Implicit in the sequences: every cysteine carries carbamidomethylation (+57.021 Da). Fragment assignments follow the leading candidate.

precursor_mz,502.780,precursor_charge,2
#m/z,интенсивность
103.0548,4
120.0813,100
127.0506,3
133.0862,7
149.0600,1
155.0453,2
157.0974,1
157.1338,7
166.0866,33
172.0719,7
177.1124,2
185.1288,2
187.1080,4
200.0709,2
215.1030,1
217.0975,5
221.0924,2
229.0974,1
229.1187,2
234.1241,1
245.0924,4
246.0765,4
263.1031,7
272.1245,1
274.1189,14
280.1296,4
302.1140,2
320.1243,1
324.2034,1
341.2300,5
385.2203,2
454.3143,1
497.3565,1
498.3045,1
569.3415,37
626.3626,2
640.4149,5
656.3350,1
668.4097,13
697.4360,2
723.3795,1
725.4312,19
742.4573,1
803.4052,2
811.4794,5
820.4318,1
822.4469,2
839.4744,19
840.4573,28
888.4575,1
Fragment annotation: 120.0813 (immonium F) | 569.3415 (b5) | 166.0866 (y1) | 725.4312 (b7) | 839.4744 (b8) | 668.4097 (b6) | 157.1338 (a2) | 263.1031 (y2-NH3) | 172.0719 (int GN) | 640.4149 (a6) | 341.2300 (b3) | 811.4794 (a8) | 187.1080 (int DV-CO) | 280.1296 (y2) | 697.4360 (a7) | 185.1288 (b2) | 803.4052 (y7-NH3) | 229.1187 (int LD) | 385.2203 (int RLD) | 822.4469 (b8-NH3) | 454.3143 (b4) | 820.4318 (y7) | 157.0974 (int VG) | 324.2034 (b3-NH3) | 498.3045 (int LRLD) | 320.1243 (y3-NH3) | 272.1245 (int DVG) | 215.1030 (int DV)
Likeliest peptide: ALRLDVGNF
P(correct): 99%
Monoisotopic mass: 1003.5451 Da | Matched intensity: 76% | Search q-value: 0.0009 | Protein: Small ribosomal subunit protein eS8 (Rps8, P62242) | Protein positions: 57-65 | Organism: Mus musculus | Measured neutral mass: 1003.545 Da | Peptide ends: one end was not made by the enzyme | Residues the ladder does not order: A1-L2

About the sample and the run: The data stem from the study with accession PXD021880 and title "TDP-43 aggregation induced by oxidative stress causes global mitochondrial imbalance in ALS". The analysed material came from Mus musculus. Enzymatic digestion was performed using trypsin. What were the spectra measured on? Q Exactive HF. Processing: isotope clusters collapsed and converted to charge 1; other peaks left as measured.